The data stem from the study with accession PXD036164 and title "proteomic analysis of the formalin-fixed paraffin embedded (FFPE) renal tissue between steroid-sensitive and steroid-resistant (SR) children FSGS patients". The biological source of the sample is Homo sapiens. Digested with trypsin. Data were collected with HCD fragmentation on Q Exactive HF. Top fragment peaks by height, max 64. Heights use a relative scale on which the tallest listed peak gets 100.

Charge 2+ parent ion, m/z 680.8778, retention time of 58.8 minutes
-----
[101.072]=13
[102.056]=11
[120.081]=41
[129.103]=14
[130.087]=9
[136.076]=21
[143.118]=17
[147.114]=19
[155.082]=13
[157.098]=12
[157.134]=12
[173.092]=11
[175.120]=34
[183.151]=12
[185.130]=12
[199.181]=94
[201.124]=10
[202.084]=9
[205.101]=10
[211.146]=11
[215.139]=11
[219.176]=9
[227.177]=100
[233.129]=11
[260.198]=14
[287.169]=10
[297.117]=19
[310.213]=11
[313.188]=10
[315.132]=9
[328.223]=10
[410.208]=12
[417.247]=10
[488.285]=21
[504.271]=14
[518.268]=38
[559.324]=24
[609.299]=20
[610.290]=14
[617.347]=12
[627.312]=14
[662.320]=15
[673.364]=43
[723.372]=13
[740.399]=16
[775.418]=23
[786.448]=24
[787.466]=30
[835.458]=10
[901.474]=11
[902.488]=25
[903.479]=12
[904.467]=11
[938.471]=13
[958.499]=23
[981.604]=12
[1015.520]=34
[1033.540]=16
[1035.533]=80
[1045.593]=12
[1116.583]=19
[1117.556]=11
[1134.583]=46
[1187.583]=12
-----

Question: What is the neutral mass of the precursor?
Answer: 1359.741 Da = 2 × (m/z − 1.00728).

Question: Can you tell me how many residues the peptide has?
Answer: 12 residues in total.

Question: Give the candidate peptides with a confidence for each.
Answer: ILTMDGLIEDIK
Conf.: near certain
Alternative assignments: none

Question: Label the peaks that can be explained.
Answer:
147.114  y1
260.198  y2
504.271  y4
617.347  y5
787.466  y7
902.488  y8
1033.540  y9
1134.583  y10
227.177  b2
328.223  b3
129.103  y1-H2O
130.087  y1-NH3
1015.520  y9-H2O
1116.583  y10-H2O
1117.556  y10-NH3
310.213  b3-H2O
199.181  a2
102.056  Imm-E
Probable second peptide in the scan: EANLQALIATGGDINAAIER, charge 3, m/z 680.70; its peaks: y1 175.120, b3 315.132, y3 417.247, y4 488.285, y5 559.324, b6 627.312, y6 673.364, b7 740.399, y7 786.448, y8 901.474, y9 958.499